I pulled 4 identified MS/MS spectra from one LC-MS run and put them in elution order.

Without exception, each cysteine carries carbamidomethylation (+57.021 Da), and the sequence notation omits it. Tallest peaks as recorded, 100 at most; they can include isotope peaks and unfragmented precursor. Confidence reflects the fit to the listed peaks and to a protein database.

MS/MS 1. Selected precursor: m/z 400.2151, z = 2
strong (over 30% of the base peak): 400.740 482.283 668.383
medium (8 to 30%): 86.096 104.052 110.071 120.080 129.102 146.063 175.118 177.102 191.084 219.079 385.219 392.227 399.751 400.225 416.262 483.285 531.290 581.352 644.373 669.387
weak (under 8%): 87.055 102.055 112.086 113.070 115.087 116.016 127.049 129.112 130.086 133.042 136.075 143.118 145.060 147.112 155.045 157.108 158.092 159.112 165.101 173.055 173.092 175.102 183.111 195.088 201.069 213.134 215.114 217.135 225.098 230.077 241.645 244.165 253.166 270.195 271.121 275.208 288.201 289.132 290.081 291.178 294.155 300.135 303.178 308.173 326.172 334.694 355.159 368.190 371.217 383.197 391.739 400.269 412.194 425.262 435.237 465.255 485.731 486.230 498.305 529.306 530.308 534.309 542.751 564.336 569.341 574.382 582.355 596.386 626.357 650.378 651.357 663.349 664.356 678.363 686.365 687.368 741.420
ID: MSVGHLR (99%)
Peak labels: 668.383 y6, 482.283 y4, 175.118 y1, 581.352 y5, 104.052 immonium M, 191.084 a2, 86.096 immonium L/I, 669.387 y6 iso1, 110.071 immonium H, 219.079 b2, 483.285 y4 iso1, 158.092 y1-NH3, 241.645 y4²⁺, 582.355 y5 iso1, 291.178 y5²⁺, 334.694 y6²⁺, 425.262 y3, 201.069 b2-H2O, 288.201 y2, 651.357 y6-NH3, 112.086 immonium R-NH3, 465.255 y4-NH3, 300.135 b3-H2O, 195.088 internal GH, 650.378 y6-H2O, 308.173 internal GHL, 129.112 immonium R, 157.108 y1-H2O, 294.155 internal VGH

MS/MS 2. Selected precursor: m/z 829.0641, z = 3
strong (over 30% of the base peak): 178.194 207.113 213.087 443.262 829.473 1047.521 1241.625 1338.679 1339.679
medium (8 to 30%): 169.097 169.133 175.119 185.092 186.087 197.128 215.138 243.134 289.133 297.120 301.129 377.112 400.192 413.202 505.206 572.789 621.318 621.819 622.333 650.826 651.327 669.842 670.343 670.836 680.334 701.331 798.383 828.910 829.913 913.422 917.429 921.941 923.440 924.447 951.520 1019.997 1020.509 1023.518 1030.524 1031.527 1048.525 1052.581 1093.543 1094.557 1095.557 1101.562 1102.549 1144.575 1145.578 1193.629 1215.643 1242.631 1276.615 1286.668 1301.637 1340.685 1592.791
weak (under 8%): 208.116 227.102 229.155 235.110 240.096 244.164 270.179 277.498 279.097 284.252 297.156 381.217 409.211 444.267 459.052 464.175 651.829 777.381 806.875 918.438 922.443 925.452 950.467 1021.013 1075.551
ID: SFPDPVTDCKPPPPAQEFQTAR (90%)
Peak labels: 1338.679 y12, 1339.679 y12 iso1, 207.113 a2, 1047.521 y9, 1241.625 y11, 669.842 y12²⁺, 1144.575 y10, 1340.685 y12 iso2, 921.941 y16²⁺, 701.331 internal PVTDCK, 572.789 y10²⁺, 670.343 y12²⁺ iso1, 1048.525 y9 iso1, 1145.578 y10 iso1, 1242.631 y11 iso1, 622.333 y5, 413.202 internal DPVT, 621.819 y11²⁺ iso1, 1019.997 y18²⁺, 621.318 y11²⁺, 913.422 y16-NH3²⁺, 505.206 internal TDCK, 175.119 y1, 377.112 internal TDC, 950.467 y8, 297.156 internal PAQ, 409.211 internal PDPV, 922.443 y16²⁺ iso1, 208.116 a2 iso1, 235.110 b2

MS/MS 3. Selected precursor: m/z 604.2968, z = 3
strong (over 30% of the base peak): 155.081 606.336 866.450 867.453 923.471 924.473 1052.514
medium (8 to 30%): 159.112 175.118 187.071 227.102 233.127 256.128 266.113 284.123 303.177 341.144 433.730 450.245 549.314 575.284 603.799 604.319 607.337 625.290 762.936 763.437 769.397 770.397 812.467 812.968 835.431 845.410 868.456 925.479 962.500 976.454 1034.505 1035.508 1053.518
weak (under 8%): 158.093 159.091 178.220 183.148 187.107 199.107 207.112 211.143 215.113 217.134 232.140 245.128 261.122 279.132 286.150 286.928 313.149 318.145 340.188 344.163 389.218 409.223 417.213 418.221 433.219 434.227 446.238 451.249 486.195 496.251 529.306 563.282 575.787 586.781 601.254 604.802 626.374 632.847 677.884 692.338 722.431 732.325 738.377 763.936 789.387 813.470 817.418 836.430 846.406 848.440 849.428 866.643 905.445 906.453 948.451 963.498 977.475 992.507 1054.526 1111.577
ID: SFPRDELMPLESAYR (90%)
Peak labels: 835.431 y7, 175.118 y1, 976.454 b8, 845.410 b7, 575.284 y14³⁺, 625.290 y5, 738.377 y6, 836.430 y7 iso1, 732.325 b6, 846.406 b7 iso1, 207.112 a2, 817.418 y7-H2O, 948.451 y8-H2O, 418.221 y7²⁺, 496.251 y4, 313.149 y5²⁺, 158.093 y1-NH3, 409.223 y3

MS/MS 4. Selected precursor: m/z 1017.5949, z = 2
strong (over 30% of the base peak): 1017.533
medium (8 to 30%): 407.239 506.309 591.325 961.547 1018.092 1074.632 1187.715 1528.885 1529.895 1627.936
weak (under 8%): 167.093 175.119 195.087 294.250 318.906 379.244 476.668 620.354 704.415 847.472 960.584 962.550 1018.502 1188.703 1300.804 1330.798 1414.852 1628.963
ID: VLGHVNNILISAVLPTAFR (99%)
Peak labels: 1187.715 y11, 1528.885 y14, 961.547 y9, 1529.895 y14 iso1, 1074.632 y10, 407.239 b4, 1627.936 y15, 506.309 b5, 591.325 y5, 847.472 b8, 962.550 y9 iso1, 1300.804 y12, 175.119 y1, 704.415 y6, 379.244 a4, 1414.852 y13, 167.093 internal GH-CO, 620.354 b6, 1330.798 b13, 195.087 internal GH

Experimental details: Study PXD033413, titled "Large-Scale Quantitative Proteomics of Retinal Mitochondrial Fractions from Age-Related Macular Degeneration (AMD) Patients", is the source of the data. The sample was sourced from Homo sapiens. Conditions of this sample: material: retinal pigment epithelium, organelle-enriched fraction; clinical group: no AMD (Minnesota Grading System stage 1). Enzyme: trypsin. Which instrument? Orbitrap Fusion Lumos.